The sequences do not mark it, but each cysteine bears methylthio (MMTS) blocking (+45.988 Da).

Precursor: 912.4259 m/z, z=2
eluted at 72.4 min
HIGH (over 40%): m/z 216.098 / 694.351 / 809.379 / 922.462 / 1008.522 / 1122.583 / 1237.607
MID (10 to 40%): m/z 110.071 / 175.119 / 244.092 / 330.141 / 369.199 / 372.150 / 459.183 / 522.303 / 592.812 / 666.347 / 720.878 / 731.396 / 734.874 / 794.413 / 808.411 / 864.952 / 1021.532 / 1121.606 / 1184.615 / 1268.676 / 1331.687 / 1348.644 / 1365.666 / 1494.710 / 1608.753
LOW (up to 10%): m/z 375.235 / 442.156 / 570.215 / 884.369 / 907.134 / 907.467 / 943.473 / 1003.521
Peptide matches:
#1 SQNEQDTVLDGDFTVR | almost certain, 99%
Theoretical neutral mass: 1822.8333 Da
Precursor error: +2.1 ppm
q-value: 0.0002
Protein: Inter alpha-trypsin inhibitor, heavy chain 4 (Itih4, F7EYF5)
Protein positions: 225-240
Taxon: Rattus norvegicus
Residues whose order the peaks leave open: S1-Q2, G11-D12, T14-V15
Annotated peaks:
175.12 y1
375.24 y3
522.30 y4
694.35 y6
809.38 y7
922.46 y8
1021.53 y9
1122.58 y10
1237.61 y11
1365.67 y12
1494.71 y13
1608.75 y14
216.10 b2
330.14 b3
459.18 b4
1003.52 y9-H2O
1348.64 y12-NH3
442.16 b4-NH3
570.22 b5-NH3
884.37 b8-H2O
244.09 internal NE
372.15 internal QNE

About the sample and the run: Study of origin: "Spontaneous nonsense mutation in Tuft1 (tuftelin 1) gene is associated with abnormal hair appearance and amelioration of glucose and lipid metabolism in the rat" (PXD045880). The sample derives from Rattus norvegicus. The study asks how a spontaneous nonsense mutation in the Tuft1 gene, found in the BXH6 recombinant inbred rat strain, affects glucose and lipid metabolism. Liver proteomes of four wild-type and four Tuft1 mutant BXH6 rats were compared by label-free DDA proteomics. Experimental condition: strain: BXH6 recombinant inbred; material: liver; genotype: Tuft1 nonsense mutant. Proteins were cut into peptides with trypsin. Spectra were acquired by HCD fragmentation; the instrument was Orbitrap Exploris 480.